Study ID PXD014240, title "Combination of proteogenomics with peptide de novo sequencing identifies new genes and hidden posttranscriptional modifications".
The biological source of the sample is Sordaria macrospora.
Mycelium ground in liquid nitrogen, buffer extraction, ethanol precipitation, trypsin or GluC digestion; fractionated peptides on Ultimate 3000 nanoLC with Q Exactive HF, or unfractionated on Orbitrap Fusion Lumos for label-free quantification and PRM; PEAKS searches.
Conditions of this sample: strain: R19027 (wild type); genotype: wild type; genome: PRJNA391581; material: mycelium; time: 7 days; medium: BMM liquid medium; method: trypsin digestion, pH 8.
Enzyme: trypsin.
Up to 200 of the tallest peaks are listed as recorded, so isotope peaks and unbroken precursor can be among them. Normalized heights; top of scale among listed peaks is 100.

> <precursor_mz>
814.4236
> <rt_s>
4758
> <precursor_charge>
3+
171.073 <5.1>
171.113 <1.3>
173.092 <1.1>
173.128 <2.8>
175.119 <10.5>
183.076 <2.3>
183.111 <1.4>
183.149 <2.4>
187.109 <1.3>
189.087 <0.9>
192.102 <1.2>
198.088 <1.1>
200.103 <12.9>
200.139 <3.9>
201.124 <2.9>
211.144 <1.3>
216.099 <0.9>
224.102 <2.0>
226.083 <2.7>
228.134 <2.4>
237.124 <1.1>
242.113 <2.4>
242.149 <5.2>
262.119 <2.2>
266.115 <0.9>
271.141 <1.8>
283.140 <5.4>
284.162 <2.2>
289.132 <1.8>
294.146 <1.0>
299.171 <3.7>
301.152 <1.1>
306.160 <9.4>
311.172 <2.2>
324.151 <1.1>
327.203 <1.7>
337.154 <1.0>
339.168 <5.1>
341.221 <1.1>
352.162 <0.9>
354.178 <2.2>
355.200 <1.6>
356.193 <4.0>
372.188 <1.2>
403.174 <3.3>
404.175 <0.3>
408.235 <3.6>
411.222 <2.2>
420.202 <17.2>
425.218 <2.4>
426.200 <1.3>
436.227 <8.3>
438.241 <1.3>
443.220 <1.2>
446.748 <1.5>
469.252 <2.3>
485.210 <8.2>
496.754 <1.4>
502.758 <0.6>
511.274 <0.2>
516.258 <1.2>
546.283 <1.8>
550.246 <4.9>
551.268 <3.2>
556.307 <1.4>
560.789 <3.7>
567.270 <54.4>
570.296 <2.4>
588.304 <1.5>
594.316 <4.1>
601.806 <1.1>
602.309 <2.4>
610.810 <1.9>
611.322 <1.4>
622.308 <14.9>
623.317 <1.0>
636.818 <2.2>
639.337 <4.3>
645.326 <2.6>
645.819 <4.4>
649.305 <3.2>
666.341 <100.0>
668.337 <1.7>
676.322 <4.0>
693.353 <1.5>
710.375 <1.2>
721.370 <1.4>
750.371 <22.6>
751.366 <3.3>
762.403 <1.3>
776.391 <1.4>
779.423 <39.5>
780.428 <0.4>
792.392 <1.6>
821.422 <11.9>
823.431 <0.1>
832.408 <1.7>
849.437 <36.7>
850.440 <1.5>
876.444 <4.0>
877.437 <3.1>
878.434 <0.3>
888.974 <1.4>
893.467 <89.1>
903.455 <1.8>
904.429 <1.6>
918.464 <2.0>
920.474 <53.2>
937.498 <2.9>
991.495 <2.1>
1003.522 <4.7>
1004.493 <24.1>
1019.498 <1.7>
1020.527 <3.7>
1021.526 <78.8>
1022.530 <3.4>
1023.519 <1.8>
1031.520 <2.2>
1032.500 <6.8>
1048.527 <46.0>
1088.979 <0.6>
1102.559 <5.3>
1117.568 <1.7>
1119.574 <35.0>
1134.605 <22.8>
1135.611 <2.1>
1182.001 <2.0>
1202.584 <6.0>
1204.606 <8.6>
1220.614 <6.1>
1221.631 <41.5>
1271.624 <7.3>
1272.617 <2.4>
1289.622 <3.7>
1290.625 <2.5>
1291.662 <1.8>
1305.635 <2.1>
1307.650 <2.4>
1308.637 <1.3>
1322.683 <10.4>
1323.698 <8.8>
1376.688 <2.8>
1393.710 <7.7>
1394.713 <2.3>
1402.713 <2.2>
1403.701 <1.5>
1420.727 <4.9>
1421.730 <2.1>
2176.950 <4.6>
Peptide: GAGIHWQVAQATSLQNIVFNMR
Certainty: 99%
Chemical formula: C108H169N33O30S; Error: +2.3 ppm; Intensity explained: 83%; Cleavages seen: 18 of 21; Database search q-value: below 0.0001; Source protein: Rhamnogalacturonase A/B/Epimerase-like pectate lyase domain-containing protein (SMACR_09511, A0A8S8ZC93); Position in protein: 353-374; Organism: Sordaria macrospora; Stretches of unproven order: G1-I4
Peak annotations: 171.11 int. GI, 173.09 int. AT, 173.13 int. SL-CO, 175.12 y1, 183.11 int. SL-H2O, 189.09 int. TS, 200.10 int. AQ, 200.14 int. QV-CO, 201.12 int. SL, 228.13 int. QV, 242.15 int. LQ, 262.12 int. FN, 271.14 int. AQA, 283.14 int. QAT-H2O, 289.13 y2-NH3, 299.17 b4, 301.15 int. QAT, 306.16 y2, 327.20 int. NIV, 356.19 int. LQN, 372.19 int. AQAT, 403.17 y3-NH3, 404.18 y3-NH3 isotope, 408.24 a5, 420.20 y3, 425.22 b8++, 436.23 b5, 502.76 y8-NH3++, 511.27 y8++, 516.26 b10-NH3++, 550.25 y4-NH3, 567.27 y4, 594.32 a6, 601.81 b12-H2O++, 610.81 b12++, 611.32 y10++, 622.31 b6, 623.32 b6 isotope, 645.33 b13-H2O++, 645.82 b13-NH3++, 649.31 y5-NH3, 666.34 y5, 750.37 b7, 762.40 y6-NH3, 779.42 y6, 780.43 y6 isotope, 832.41 b8-NH3, 849.44 b8, 850.44 b8 isotope, 876.44 y7-NH3, 893.47 y7, 903.46 b9-NH3, 920.47 b9, 1003.52 y17++, 1004.49 y8-NH3, 1021.53 y8, 1022.53 y8 isotope, 1048.53 b10, 1117.57 y9-NH3, 1119.57 b11, 1134.61 y9, 1135.61 y9 isotope, 1204.61 y10-NH3, 1220.61 b12, 1221.63 y10, 1289.62 b13-H2O, 1290.63 b13-H2O isotope, 1307.65 b13, 1322.68 y11, 1323.70 y11 isotope, 1376.69 y12-NH3, 1393.71 y12, 1394.71 y12 isotope, 1402.71 b14-H2O, 1420.73 b14, 1421.73 b14 isotope